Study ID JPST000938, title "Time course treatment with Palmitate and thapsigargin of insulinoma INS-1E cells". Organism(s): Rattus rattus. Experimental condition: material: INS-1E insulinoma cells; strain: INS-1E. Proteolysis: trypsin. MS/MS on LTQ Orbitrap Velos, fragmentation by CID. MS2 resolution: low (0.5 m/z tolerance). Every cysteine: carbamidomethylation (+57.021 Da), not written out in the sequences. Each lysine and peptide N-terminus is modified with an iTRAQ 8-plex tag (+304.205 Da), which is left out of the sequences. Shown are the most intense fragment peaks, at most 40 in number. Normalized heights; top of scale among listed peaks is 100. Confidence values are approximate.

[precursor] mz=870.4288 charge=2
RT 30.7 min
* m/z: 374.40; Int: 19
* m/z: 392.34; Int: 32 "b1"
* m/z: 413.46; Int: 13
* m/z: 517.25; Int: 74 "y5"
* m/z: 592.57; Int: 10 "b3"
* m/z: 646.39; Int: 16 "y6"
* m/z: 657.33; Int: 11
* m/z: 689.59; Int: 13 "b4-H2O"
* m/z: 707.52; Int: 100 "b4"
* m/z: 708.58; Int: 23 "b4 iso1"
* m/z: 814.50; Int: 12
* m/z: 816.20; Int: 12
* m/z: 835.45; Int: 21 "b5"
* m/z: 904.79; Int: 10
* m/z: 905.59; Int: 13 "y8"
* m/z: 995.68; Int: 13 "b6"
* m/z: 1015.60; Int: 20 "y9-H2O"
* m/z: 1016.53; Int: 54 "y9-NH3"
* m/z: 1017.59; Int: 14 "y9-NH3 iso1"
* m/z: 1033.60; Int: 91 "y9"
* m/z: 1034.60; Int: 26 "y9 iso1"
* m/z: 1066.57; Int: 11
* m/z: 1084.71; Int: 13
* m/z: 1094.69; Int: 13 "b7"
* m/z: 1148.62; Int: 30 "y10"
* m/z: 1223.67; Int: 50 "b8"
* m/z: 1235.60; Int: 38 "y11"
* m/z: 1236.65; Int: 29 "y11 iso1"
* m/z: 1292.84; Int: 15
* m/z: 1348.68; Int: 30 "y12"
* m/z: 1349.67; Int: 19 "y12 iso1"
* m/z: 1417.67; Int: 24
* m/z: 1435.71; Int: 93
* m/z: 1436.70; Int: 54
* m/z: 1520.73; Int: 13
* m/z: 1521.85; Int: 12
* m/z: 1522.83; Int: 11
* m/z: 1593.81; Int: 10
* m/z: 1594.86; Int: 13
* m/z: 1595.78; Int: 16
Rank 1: SISDQCVESPTGR
Reliability: 0.99
Close rivals: -
Elemental formula: C63[13C]7H118N21[15N]O27S | Error: -1.8 ppm | Bond coverage: 8 of 12 | Protein: Sphingomyelin phosphodiesterase 4 (Smpd4, A0A8I6B4V4) | Residues: 596-608 | Neutral mass: 1738.843 Da